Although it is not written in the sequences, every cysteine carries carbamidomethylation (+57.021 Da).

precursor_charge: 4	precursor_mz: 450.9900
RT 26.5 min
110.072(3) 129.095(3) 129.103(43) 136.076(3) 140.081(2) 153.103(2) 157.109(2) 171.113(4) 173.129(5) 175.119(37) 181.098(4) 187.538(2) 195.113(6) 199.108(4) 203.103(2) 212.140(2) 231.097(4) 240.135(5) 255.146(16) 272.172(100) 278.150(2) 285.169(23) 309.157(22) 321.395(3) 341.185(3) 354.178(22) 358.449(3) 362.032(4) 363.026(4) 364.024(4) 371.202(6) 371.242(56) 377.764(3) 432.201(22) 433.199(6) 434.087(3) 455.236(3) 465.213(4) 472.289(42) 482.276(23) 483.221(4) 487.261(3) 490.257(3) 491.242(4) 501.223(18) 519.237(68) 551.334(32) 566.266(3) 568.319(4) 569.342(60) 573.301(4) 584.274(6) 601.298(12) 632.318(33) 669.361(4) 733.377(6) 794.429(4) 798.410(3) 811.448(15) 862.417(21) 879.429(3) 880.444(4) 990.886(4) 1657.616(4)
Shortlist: {"RQM(+15.99)SLTEKGGQPTVPR": "secure, 99%"}
Mods: oxidation on M3 | Chemical formula: C74H129N25O25S | Calculated mass: 1799.9312 Da | Mass error: -0.2 ppm | Intensity explained: 71% | From protein: Disabled homolog 2-interacting protein (DAB2IP, Q5VWQ8) | Protein positions: 892-907 | Organism: Homo sapiens
Peak labels:
110.072(3)[?] 129.095(3)[?] 129.103(43)[?] 136.076(3)[?] 140.081(2)[?] 153.103(2)[?] 157.109(2)[y1-H2O] 171.113(4)[PT-CO internal] 173.129(5)[?] 175.119(37)[y1] 181.098(4)[PT-H2O internal] 187.538(2)[?] 195.113(6)[?] 199.108(4)[PT internal] 203.103(2)[TE-CO internal] 212.140(2)[?] 231.097(4)[TE internal] 240.135(5)[?] 255.146(16)[y2-NH3] 272.172(100)[y2] 278.150(2)[?] 285.169(23)[b2] 309.157(22)[?] 321.395(3)[?] 341.185(3)[?] 354.178(22)[?] 358.449(3)[?] 362.032(4)[?] 363.026(4)[?] 364.024(4)[?] 371.202(6)[?] 371.242(56)[y3] 377.764(3)[?] 432.201(22)[b3] 433.199(6)[?] 434.087(3)[?] 455.236(3)[b4-CH4SO] 465.213(4)[?] 472.289(42)[y4] 482.276(23)[?] 483.221(4)[?] 487.261(3)[?] 490.257(3)[?] 491.242(4)[a4] 501.223(18)[b4-H2O] 519.237(68)[b4] 551.334(32)[y5-H2O] 566.266(3)[?] 568.319(4)[b5-CH4SO] 569.342(60)[y5] 573.301(4)[?] 584.274(6)[?] 601.298(12)[?] 632.318(33)[b5] 669.361(4)[?] 733.377(6)[b6] 794.429(4)[y8-NH3] 798.410(3)[b7-CH4SO] 811.448(15)[y8] 862.417(21)[b7] 879.429(3)[?] 880.444(4)[?] 990.886(4)[?] 1657.616(4)[?]

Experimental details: The sample derives from Homo sapiens. Proteins were digested with trypsin. Fragment ions were generated by HCD.